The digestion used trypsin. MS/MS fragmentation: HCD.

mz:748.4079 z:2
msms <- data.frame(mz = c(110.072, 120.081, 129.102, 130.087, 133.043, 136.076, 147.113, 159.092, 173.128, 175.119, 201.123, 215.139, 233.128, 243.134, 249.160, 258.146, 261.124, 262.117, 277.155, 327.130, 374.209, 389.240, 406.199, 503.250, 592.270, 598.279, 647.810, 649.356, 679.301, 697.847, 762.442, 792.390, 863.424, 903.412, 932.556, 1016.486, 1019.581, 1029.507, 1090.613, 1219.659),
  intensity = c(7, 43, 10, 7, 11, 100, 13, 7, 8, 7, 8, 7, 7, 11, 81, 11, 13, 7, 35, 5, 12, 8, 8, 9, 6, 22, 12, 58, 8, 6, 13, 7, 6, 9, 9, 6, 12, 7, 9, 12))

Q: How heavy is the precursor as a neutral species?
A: 1494.801 Da, obtained as 2 × (m/z − 1.00728).

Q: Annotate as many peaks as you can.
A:
imm Y 136.08
a2 249.16
y5 649.36
b2 277.16
y6 762.44
y1 147.11
internal-PY 261.12
y9 1019.58
y11 1219.66
internal-LPY 374.21
internal-LE 243.13
y2-H2O 258.15
y1-H2O 129.10
internal-PYLE 503.25
y10 1090.61
b3 406.20
y3 389.24
internal-LE-CO 215.14
internal-PY-CO 233.13
y1-NH3 130.09

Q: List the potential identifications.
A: YLEASGLLPYLEK, probability 99%

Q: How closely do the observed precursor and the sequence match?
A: Calculated m/z: 748.4058; error: +2.8 ppm.

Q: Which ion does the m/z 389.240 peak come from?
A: You are looking at y3 at m/z 389.240, which corresponds to the last 3 residues (LEK), charge 1+.

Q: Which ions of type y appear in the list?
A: y1, y3, y5, y6, y9, y10 and y11.

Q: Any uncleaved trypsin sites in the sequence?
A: No missed sites.